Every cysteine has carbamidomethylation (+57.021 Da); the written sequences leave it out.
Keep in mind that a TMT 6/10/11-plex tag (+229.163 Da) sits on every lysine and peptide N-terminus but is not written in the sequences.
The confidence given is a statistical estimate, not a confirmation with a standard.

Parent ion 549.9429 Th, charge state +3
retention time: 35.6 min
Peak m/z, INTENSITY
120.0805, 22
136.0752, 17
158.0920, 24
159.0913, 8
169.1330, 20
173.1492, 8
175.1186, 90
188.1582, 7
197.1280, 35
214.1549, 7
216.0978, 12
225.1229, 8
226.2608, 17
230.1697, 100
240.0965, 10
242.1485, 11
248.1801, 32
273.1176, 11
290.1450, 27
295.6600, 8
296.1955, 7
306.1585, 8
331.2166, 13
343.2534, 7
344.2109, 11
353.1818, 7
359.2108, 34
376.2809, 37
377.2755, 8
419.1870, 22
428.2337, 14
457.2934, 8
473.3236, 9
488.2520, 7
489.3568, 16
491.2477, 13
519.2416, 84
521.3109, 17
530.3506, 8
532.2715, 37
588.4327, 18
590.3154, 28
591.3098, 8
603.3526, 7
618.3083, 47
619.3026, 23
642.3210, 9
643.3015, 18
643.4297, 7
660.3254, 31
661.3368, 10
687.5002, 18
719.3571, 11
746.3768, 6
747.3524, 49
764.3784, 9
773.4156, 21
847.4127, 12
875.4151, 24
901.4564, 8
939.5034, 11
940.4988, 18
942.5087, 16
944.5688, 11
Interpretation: ECVEQLQLEDR
Chance of being right: 0.99
Modifications: only the fixed ones
Calculated mass: 1646.8137 Da
Bonds covered: 10 of 10
Order not shown by the fragments: none
Identified fragments: whole tag = 230.1697, y1 = 175.1186, b2 = 519.2416, b4 = 747.3524, b3 = 618.3083, y4 = 532.2715, b1 = 359.2108, y5 = 660.3254, a3 = 590.3154, y2 = 290.1450, y1-NH3 = 158.0920, b5 = 875.4151, y3 = 419.1870, y6 = 773.4156, y5-NH3 = 643.3015, a1 = 331.2166, a2 = 491.2477, a5 = 847.4127, internal-QL = 242.1485, y2-NH3 = 273.1176, a4 = 719.3571, y5-H2O = 642.3210, internal-QL-CO = 214.1549

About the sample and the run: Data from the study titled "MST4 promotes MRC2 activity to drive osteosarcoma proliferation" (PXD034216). The biological source of the sample is Homo sapiens. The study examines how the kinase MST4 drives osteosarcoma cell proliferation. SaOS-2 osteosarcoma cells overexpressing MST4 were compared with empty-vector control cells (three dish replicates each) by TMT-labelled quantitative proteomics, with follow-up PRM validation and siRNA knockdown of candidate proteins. Digest: trypsin. Run on Orbitrap Fusion, fragmented with HCD.